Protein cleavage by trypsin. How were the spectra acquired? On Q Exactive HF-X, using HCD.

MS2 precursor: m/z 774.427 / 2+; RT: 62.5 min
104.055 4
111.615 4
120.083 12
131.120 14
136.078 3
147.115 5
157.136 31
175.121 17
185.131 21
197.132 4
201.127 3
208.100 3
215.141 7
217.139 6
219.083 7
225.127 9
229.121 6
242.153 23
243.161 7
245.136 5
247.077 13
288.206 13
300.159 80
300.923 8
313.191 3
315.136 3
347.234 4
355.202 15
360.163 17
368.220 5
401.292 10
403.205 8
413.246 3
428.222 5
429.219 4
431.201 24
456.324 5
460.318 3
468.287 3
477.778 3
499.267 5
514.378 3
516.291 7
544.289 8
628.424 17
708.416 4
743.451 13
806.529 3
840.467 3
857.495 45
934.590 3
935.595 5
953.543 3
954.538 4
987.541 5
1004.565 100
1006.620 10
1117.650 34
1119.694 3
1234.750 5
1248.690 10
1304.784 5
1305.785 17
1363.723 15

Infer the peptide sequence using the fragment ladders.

The neutral mass is 1546.839 Da for the 2+ precursor at m/z 774.427.

Stepping through the y ions from the C-terminus, beginning from water plus a proton (19.018):
y1 175.121: +156.103 = R
y2 288.206: +113.085 = L/I
y3 401.292: +113.086 = L/I
y4 514.378: +113.086 = L/I
y5 628.424: +114.046 = N
y6 743.451: +115.027 = D
y7 857.495: +114.044 = N
y8 1004.565: +147.070 = F
y9 1117.650: +113.085 = L/I
y10 1248.690: +131.040 = M
y11 1363.723: +115.033 = D
How far from the last y ion to MH+? 184.12 = perhaps A + L/I (order unknown)

Reading the b ions from the N-terminus, with a proton (1.007) as the start:
b2 185.131: +184.124 = perhaps A + L/I (order unknown)
b3 300.159: +115.028 = D
b4 431.201: +131.042 = M
b5 544.289: +113.088 = L/I

So far the sequence reads <gap 184.124>DMLFNDNLLLR, with masses in place of the unread parts. Any L could be I.

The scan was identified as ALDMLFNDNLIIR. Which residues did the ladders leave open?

The gap of 184.124 is AL, calculated 184.121.
Its calculated mass is 1546.818 Da, and the precursor gives 1546.839.

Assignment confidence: 0.99
Annotated peaks: 175.121 y1 | 288.206 y2 | 401.292 y3 | 514.378 y4 | 628.424 y5 | 743.451 y6 | 857.495 y7 | 1004.565 y8 | 1117.650 y9 | 1248.690 y10 | 1363.723 y11 | 185.131 b2 | 300.159 b3 | 431.201 b4 | 544.289 b5 | 840.467 y7-NH3 | 987.541 y8-NH3 | 157.136 a2 | 403.205 a4 | 516.291 a5 | 201.127 LD-CO internal | 217.139 ML-CO internal | 219.083 DM-CO internal | 229.121 LD internal | 245.136 ML internal | 247.077 DM internal | 360.163 LDM internal | 104.055 immonium M | 120.083 immonium F